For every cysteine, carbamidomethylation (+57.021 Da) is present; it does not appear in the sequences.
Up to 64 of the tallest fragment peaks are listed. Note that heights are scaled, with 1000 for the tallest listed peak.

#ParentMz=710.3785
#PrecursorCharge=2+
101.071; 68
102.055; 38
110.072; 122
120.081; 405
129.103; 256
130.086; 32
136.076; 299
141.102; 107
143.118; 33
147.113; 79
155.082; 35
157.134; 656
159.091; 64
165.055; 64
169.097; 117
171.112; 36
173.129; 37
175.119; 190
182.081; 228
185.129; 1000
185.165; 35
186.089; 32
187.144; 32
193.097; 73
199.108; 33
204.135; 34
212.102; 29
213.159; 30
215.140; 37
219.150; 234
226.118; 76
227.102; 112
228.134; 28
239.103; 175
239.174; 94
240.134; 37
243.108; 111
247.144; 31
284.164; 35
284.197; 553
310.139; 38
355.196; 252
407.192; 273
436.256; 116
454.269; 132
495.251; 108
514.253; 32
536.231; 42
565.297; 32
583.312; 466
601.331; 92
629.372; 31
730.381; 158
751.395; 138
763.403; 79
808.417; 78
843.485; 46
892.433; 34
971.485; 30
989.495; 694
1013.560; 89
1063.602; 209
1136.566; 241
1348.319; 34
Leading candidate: AIVFPEKVEPAGY, 99%
Theoretical neutral mass: 1418.7446 Da | Share of listed intensity explained: 72% | Backbone bonds with an ion: 10 of 12 | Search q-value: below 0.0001 | Species: Verticillium dahliae | Precursor neutral mass: 1418.742 Da
Fragment ions: [(102.06, "imm E"), (120.08, "imm F"), (136.08, "imm Y"), (141.10, "int PA-CO"), (157.13, "a2"), (169.10, "int PA"), (182.08, "y1"), (185.13, "b2"), (185.17, "int IV-CO"), (199.11, "int PE-CO"), (213.16, "int IV"), (219.15, "int VF-CO"), (226.12, "int PAG"), (227.10, "int PE"), (239.10, "y2"), (247.14, "int VF"), (284.20, "b3"), (310.14, "y3"), (355.20, "int PEK"), (407.19, "y4"), (454.27, "int PEKV"), (495.25, "y9++"), (536.23, "y5"), (583.31, "int PEKVE"), (763.40, "y7"), (892.43, "y8"), (971.49, "y9-H2O"), (989.50, "y9"), (1013.56, "b9"), (1136.57, "y10")]

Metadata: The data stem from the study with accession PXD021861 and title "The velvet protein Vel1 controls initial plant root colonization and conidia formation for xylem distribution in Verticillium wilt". Sample organism: Verticillium dahliae JR2. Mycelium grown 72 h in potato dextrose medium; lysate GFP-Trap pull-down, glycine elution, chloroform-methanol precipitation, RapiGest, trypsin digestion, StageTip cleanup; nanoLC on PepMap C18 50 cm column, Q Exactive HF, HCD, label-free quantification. Experimental condition: strain: JR2; material: mycelium; medium: potato dextrose medium; time: 72 h growth; extract: GFP-Trap affinity pull-down. Proteolysis was carried out with trypsin. The mass spectrometer used for acquisition was Q Exactive HF. Where isotope peaks gave a fragment's charge, it was converted to its singly charged m/z.